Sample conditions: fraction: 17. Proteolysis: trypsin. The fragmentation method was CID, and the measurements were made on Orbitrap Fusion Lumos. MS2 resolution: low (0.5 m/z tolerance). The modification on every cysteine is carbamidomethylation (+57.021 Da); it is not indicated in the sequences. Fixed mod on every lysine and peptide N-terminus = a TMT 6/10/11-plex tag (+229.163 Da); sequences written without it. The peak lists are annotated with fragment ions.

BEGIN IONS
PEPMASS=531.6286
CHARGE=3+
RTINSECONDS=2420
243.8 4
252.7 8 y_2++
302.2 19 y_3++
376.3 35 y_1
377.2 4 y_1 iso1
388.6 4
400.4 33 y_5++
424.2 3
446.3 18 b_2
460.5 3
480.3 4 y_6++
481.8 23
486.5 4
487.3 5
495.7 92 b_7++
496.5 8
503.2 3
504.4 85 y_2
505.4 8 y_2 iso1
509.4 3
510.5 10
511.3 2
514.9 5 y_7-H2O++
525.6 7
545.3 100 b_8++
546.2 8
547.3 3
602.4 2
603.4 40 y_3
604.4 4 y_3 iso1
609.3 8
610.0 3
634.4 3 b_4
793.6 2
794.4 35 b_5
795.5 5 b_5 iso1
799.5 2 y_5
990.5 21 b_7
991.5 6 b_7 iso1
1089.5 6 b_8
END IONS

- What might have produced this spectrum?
  ESTSCPVVQK [very strong]